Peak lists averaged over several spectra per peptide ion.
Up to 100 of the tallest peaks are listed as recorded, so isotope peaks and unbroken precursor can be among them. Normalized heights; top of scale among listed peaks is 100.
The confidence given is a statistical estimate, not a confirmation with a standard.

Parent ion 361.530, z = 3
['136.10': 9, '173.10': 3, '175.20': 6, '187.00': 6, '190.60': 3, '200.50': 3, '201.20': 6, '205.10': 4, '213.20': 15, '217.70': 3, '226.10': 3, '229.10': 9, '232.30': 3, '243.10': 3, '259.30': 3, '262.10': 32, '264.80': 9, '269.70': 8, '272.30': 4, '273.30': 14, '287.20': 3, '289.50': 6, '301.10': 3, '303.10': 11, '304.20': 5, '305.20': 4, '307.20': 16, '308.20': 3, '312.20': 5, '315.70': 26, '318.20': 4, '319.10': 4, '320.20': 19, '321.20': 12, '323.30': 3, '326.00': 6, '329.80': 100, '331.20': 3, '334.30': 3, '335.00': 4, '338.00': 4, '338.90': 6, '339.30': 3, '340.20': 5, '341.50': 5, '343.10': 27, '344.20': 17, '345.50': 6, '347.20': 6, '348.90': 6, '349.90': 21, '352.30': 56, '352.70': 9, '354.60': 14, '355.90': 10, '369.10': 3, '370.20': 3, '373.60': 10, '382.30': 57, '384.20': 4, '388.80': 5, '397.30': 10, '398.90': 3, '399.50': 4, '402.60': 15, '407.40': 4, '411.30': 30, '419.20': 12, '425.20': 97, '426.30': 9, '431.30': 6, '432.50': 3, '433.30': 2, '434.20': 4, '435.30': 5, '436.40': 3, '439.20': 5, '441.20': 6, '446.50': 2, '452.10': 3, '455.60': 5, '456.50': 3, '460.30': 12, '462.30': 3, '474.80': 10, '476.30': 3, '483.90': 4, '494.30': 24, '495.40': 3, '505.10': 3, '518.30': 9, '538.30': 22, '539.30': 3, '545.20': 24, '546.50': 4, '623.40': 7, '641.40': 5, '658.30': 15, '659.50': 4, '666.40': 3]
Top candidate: YRPQLYSR (confidence 0.99)
Elemental formula: C49H75N15O13; Matched intensity: 46%; Bonds covered: 6 of 7; Protein match: Elongation factor Tu, mitochondrial (tuf1, Q9Y700); Location: 369-376; Protein's organism: Schizosaccharomyces pombe; Stretches of unproven order: S7-R8
Identified fragments:
136.10 → imm Y
213.20 → y3(2+)
262.10 → y2
269.70 → y4(2+)
273.30 → b4(2+)
303.10 → b2-17
320.20 → b2
329.80 → b5(2+)
382.30 → y6(2+)
411.30 → b6(2+)
425.20 → y3
426.30 → y3 13C
460.30 → y7(2+)
538.30 → y4
539.30 → y4 13C
545.20 → b4
658.30 → b5
666.40 → y5

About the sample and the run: Material from Schizosaccharomyces pombe was analysed. How were the ions fragmented? By CID. Low-resolution MS/MS; allow 0.5 m/z on fragment masses.